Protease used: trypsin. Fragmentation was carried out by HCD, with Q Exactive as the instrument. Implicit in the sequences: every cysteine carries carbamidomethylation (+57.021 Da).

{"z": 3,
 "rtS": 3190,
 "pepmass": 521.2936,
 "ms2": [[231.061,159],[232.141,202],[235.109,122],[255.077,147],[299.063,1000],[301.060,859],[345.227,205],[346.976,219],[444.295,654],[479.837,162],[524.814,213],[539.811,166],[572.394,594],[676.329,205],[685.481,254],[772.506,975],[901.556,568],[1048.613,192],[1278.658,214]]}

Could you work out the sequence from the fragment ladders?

For precursor m/z 521.2936 and charge 3+: neutral mass 1560.859 Da.

Here is the y series, read from the C-terminus and starting from water plus a proton (19.018):
y2 232.141: +213.123 = a gap that fits G + R, or N + V (order open)
y3 345.227: +113.086 = L/I
y4 444.295: +99.068 = V
y5 572.394: +128.099 = K
y6 685.481: +113.087 = L/I
y7 772.506: +87.025 = S
y8 901.556: +129.050 = E
y9 1048.613: +147.057 = F
y11 1278.658: +230.045 = a mass that would fit D + D
Spacing between the final y ion and MH+: 283.21 = a stretch that the mass alone does not identify

So far the sequence reads <gap 283.21><gap 230.045>FESLKVL<gap 213.123>, with masses in place of the unread parts. L stands for leucine or isoleucine, which have the same mass.

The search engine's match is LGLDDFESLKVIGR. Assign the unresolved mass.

283.21 Da is LGL, whose residues add up to 283.190.
230.045 Da is DD, whose residues add up to 230.054.
213.123 Da is GR, whose residues add up to 213.123.
The whole peptide comes to 1560.851 Da, against 1560.859 measured.

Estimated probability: 0.99
Explained peaks: internal DD 231.06; y2 232.14; y3 345.23; y4 444.30; y9++ 524.81; y5 572.39; y6 685.48; y7 772.51; y8 901.56; y9 1048.61; y11 1278.66